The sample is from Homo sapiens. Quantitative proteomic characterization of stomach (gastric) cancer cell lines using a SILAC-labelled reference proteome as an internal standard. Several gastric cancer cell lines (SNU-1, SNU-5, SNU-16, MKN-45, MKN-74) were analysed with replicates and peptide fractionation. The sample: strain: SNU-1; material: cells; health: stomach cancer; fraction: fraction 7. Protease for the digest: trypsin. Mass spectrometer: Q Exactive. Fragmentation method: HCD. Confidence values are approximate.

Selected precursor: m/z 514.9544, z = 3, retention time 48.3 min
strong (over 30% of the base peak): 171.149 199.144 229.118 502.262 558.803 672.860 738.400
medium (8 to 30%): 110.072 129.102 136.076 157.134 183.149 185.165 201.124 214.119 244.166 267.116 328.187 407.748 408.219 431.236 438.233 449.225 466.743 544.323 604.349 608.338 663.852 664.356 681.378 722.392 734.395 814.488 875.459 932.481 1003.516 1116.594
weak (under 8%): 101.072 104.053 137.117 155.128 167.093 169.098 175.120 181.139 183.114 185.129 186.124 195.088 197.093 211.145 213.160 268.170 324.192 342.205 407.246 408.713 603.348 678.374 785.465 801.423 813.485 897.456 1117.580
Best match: VVEVLAGHGHLYSR[Label:13C(6)]
ID confidence: 99%
Mods: a heavy SILAC label on R14
Molecular formula: C63[13C]6H109N21O19
Precursor error: +0.2 ppm
Share of listed intensity explained: 71%
Cleavages seen: 13 of 13
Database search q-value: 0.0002
From protein: Fatty acid synthase (FASN, P49327)
Location: 1242-1255
Fragment annotation: H immonium (110.072) | Y immonium (136.076) | internal-LA-CO (157.134) | internal-GH-CO (167.093) | a2 (171.149) | y1 (181.139) | internal-LA (185.129) | internal-VL-CO (185.165) | internal-GH (195.088) | b2 (199.144) | internal-VE-CO (201.124) | internal-VL (213.160) | internal-VE (229.118) | y2 (268.170) | internal-EVL-H2O (324.192) | b3 (328.187) | internal-EVL (342.205) | y3 (431.236) | y7(2+) (438.233) | y8(2+) (466.743) | y9(2+) (502.262) | y4 (544.323) | y10(2+) (558.803) | y11(2+) (608.338) | y12-H2O(2+) (663.852) | y5-NH3 (664.356) | y12(2+) (672.860) | y5 (681.378) | y13(2+) (722.392) | y6 (738.400) | y7 (875.459) | y8 (932.481) | y9 (1003.516) | y10 (1116.594)